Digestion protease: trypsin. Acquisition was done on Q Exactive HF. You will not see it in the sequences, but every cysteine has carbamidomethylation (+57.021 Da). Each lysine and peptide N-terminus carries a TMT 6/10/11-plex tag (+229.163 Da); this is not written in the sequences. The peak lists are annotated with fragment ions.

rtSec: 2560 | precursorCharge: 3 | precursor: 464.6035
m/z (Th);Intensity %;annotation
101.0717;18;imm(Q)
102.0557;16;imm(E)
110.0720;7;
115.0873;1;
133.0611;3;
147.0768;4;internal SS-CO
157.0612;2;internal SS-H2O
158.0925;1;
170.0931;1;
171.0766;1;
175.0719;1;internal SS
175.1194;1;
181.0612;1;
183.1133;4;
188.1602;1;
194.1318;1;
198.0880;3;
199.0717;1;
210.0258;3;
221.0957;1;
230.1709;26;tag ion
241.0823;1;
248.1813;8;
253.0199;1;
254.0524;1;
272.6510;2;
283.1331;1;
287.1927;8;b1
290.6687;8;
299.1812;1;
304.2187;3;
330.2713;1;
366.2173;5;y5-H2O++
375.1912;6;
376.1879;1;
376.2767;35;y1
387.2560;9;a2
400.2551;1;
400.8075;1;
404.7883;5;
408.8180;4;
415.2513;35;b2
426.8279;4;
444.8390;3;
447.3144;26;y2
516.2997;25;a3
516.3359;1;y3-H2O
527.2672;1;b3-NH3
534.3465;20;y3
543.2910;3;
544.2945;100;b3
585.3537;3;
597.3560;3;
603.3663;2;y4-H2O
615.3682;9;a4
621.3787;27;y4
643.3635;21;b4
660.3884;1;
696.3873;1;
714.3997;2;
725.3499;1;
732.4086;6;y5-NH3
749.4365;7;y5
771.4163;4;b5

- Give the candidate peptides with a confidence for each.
  GQEVQSSAK
Reliability: 0.99

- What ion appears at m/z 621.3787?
  The ion at m/z 621.3787 is y4, corresponding to the last 4 residues (SSAK), charge 1+.